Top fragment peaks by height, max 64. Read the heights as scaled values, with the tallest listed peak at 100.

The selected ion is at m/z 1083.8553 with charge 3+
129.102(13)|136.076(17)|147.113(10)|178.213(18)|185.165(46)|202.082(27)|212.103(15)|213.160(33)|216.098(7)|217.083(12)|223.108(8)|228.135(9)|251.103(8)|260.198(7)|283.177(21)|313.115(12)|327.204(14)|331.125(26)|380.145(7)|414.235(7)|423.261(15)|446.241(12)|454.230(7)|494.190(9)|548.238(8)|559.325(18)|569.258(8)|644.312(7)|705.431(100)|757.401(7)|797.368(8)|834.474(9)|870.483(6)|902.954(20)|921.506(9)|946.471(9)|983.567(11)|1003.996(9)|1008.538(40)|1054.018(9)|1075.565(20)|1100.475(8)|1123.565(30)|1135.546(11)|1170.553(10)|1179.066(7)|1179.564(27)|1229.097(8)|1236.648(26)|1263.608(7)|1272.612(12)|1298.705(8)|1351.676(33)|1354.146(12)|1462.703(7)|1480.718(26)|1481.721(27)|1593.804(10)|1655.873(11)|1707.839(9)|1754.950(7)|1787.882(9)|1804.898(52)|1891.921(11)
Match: VLNSEYSVSYTNSPNLEDLDSSEPGKYIK as its M+1 isotope
Assignment confidence: 0.45
Lower-ranked matches: VLNSEYSVSYTN[Deamidated]SPNLEDLDSSEPGKYIK [0.40]
Observed mass: 3248.544 Da (M+1 peak)
Assignments (best match): y6 = 705.431, y16 = 1804.898, a2 = 185.165, y9 = 1008.538, y12 = 1351.676, b2 = 213.160, y10 = 1123.565, NS internal = 202.082, y21^2 M+1 = 1179.564, y13 M+1 = 1481.721, y11 = 1236.648, NSE internal = 331.125, y13 = 1480.718, PGK internal = 283.177, y16^2 = 902.954, PGKYI internal = 559.325, imm(Y) = 136.076, y3 = 423.261, PN internal = 212.103, b3 = 327.204, y1-H2O = 129.102, NSE-H2O internal = 313.115, PGKY internal = 446.241, SE internal = 217.083, y17 = 1891.921, y20^2 = 1135.546, y14 = 1593.804, y1 = 147.113, y21-NH3^2 = 1170.553, y16-NH3 = 1787.882, LN internal = 228.135, y19^2 = 1054.018, y17^2 = 946.471, NSEY internal = 494.190, y8 = 921.506, y7 = 834.474, y15 = 1707.839, YS-CO internal = 223.108, PNLED internal = 569.258, YS internal = 251.103, y2 = 260.198, SEY internal = 380.145, PNLE internal = 454.230, b4 = 414.235, TN internal = 216.098, y21^2 = 1179.066, y23-NH3^2 = 1263.608, y13-H2O = 1462.703

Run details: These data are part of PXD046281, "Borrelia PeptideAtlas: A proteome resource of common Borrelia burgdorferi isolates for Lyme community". Sample: Borreliella burgdorferi. Conditions of this sample: run type: fraction series; strain: B31-5A4; extract: total proteome, high pH reversed-phase fractionation; fraction: fraction 14.